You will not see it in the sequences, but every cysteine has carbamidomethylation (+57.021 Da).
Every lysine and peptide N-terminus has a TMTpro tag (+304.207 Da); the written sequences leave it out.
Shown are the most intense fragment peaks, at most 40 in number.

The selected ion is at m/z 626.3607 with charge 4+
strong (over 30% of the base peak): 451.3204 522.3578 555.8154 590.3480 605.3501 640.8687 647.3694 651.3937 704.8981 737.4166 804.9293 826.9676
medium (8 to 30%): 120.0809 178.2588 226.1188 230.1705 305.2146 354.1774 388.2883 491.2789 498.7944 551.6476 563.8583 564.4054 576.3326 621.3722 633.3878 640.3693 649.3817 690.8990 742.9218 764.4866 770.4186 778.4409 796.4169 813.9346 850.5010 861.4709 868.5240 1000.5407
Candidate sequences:
- DAVFIPAGWDNEKK, 99%
Elemental formula: C97[13C]21H183N21[15N]6O31 | Precursor mass error: +1.5 ppm | Share of listed intensity explained: 32% | Bonds covered: 9 of 13 | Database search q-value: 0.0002 | Source protein: Cytoplasmic dynein 1 light intermediate chain 2 (Dync1li2, Q6PDL0) | Residues: 306-319 | Organism: Mus musculus | Observed mass: 2501.414 Da | Order not fixed by the main ion series: D1-A2, G8-W9, N11-K13
Marked peaks: 451.3204 = y1, 737.4166 = b4, 590.3480 = b3, 826.9676 = y9²⁺, 120.0809 = immonium F, 850.5010 = b5, 742.9218 = y7²⁺, 491.2789 = b2, 621.3722 = y5²⁺, 226.1188 = int. PAG, 305.2146 = cleaved tag, 563.8583 = y4²⁺, 551.6476 = y9³⁺, 778.4409 = y8²⁺

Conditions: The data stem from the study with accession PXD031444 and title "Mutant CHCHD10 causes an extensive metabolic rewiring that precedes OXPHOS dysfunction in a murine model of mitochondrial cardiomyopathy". Sample species: Mus musculus. Experimental condition: material: heart. Digest: trypsin. The instrument in this experiment was Orbitrap Fusion Lumos; ions were fragmented by HCD.